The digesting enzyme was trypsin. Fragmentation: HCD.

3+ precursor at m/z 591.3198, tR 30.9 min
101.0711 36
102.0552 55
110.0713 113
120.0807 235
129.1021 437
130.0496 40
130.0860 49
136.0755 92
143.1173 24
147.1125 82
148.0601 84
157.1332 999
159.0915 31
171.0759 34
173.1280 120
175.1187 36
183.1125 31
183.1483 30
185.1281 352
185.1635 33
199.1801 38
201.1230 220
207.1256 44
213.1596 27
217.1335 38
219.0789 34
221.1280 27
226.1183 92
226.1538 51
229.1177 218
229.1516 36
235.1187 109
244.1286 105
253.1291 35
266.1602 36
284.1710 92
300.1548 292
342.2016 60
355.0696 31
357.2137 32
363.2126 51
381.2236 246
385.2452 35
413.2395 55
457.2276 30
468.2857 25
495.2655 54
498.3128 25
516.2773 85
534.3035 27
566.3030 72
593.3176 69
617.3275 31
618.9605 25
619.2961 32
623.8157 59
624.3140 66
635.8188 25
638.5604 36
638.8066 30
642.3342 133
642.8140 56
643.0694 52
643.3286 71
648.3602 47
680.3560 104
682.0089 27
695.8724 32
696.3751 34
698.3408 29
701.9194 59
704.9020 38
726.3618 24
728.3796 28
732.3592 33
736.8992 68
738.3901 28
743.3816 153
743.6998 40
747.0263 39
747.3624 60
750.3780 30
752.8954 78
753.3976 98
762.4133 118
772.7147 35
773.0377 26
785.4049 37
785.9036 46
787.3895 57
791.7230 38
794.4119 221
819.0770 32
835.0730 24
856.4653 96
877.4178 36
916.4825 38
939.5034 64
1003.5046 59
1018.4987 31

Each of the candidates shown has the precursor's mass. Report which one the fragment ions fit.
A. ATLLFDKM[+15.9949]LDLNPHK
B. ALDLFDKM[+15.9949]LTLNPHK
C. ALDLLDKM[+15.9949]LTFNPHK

C fits best.

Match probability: 99%
What each peak is: 147.1125 is y1 | 284.1710 is y2 | 381.2236 is y3 | 495.2655 is y4 | 642.3342 is y5 | 743.3816 is y6 | 856.4653 is y7 | 1003.5046 is y8 | 566.3030 is y9 2+ | 623.8157 is y10 2+ | 680.3560 is y11 2+ | 736.8992 is y12 2+ | 794.4119 is y13 2+ | 185.1281 is b2 | 300.1548 is b3 | 413.2395 is b4 | 916.4825 is b8 | 129.1021 is y1-H2O | 130.0860 is y1-NH3 | 266.1602 is y2-H2O | 363.2126 is y3-H2O | 726.3618 is y6-NH3 | 939.5034 is y8-CH4SO | 534.3035 is y9-CH4SO 2+ | 648.3602 is y11-CH4SO 2+ | 704.9020 is y12-CH4SO 2+ | 728.3796 is y12-NH3 2+ | 762.4133 is y13-CH4SO 2+ | 785.4049 is y13-H2O 2+ | 785.9036 is y13-NH3 2+ | 157.1332 is a2 | 385.2452 is a4 | 201.1230 is internal LD-CO | 207.1256 is internal PH-CO | 229.1177 is internal LD | 235.1187 is internal PH | 244.1286 is internal DK | 342.2016 is internal LDL | 357.2137 is internal LDK | 457.2276 is internal DLLD | 110.0713 is imm(H) | 120.0807 is imm(F) | 624.3140 is y10 2+ M+1